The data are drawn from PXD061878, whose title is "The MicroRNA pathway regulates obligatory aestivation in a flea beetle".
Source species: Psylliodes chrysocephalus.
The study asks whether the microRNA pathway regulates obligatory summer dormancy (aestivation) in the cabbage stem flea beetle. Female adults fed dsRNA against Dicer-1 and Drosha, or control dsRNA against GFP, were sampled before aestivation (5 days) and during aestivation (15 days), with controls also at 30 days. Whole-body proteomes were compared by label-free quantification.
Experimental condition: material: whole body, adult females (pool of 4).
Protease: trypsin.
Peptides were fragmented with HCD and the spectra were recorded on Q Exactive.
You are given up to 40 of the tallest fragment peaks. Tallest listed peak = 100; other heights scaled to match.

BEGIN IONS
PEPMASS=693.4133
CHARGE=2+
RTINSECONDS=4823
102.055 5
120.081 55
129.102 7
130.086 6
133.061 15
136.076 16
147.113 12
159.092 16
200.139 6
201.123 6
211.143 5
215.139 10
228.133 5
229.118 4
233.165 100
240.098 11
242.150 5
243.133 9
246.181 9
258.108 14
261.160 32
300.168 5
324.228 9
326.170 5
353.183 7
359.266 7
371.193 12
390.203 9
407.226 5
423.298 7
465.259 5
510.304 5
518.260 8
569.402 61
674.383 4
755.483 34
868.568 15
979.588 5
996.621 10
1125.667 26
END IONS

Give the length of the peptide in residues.
11 residues in total.

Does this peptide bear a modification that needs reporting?
None to report.

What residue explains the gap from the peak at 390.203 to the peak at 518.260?
The gap equals 128.057 and corresponds to glutamine (Q), which has a residue mass of 128.059.

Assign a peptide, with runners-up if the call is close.
FIEQLWPLLVK (0.99)

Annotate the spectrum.
147.113  y1 +K
246.181  y2 +V
359.266  y3 +L
569.402  y5 +PL
755.483  y6 +W
868.568  y7 +L
996.621  y8 +Q
1125.667  y9 +E
261.160  b2 +FI
390.203  b3 +E
518.260  b4 +Q
129.102  y1-H2O
130.086  y1-NH3
233.165  a2
211.143  internal PL
215.139  internal IE-CO
240.098  internal EQ-H2O
242.150  internal QL
243.133  internal IE
258.108  internal EQ
300.168  internal LW
324.228  internal PLL
353.183  internal IEQ-H2O
371.193  internal IEQ
423.298  internal PLLV
510.304  internal LWPL
102.055  E immonium
120.081  F immonium
159.092  W immonium

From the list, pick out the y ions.
y1, y2, y3, y5, y6, y7, y8 and y9.